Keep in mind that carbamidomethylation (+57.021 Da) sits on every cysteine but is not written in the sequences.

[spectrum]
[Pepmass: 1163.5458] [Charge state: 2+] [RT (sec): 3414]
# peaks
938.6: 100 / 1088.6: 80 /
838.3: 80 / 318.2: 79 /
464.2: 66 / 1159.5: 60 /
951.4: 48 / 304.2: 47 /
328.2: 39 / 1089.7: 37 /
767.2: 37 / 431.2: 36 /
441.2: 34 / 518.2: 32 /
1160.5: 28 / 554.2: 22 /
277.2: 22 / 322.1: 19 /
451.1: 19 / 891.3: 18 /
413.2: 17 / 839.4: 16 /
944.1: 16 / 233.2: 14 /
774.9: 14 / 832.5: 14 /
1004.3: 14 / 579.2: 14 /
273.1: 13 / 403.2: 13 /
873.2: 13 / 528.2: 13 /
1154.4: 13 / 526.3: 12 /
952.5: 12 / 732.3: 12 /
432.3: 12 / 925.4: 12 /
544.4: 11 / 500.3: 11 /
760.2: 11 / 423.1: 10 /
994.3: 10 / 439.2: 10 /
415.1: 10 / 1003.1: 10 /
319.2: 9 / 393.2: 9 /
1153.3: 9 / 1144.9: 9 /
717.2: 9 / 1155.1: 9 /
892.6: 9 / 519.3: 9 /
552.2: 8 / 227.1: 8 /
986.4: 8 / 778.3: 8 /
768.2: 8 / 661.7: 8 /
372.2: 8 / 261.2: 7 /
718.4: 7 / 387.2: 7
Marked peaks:
m/z 304.2: b3-H2O
m/z 322.1: b3
m/z 393.2: y3
m/z 423.1: a4
m/z 451.1: b4
m/z 464.2: y4
m/z 579.2: y5
m/z 661.7: y12++
m/z 760.2: b7-H2O
m/z 767.2: y7
m/z 768.2: y7 M+1
m/z 774.9: y14++
m/z 778.3: b7
m/z 832.5: y15++
m/z 838.3: y8
m/z 839.4: y8 M+1
m/z 873.2: b8-H2O
m/z 891.3: b8
m/z 938.6: y17++
m/z 951.4: y9
m/z 952.5: y9 M+1
m/z 986.4: b9-H2O
m/z 1003.1: y18++
m/z 1004.3: b9
m/z 1088.6: y10
m/z 1089.7: y10 M+1
m/z 1154.4: parent-H2O++
m/z 1159.5: y11
m/z 1160.5: y11 M+1
Leading candidate: SSFEPDDLIYAHIAGMDAFAR (confident)
PTMs: none | Calculated monoisotopic mass: 2325.0736 Da | Mass error: +1.5 ppm | Explained intensity: 59% | Order taken from the database: S1-F3, P5-D6, G15-M16, F19-R21

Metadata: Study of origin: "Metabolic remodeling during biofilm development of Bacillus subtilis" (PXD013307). The sample derives from Bacillus subtilis subsp. subtilis NCIB 3610 = ATCC 6051 = DSM 10. Sample details: strain: NCIB 3610; material: pellicle biofilm cells; time: 32 h. Enzyme used for proteolysis: trypsin. How were the ions fragmented? By HCD. MS2 resolution: low (0.5 m/z tolerance).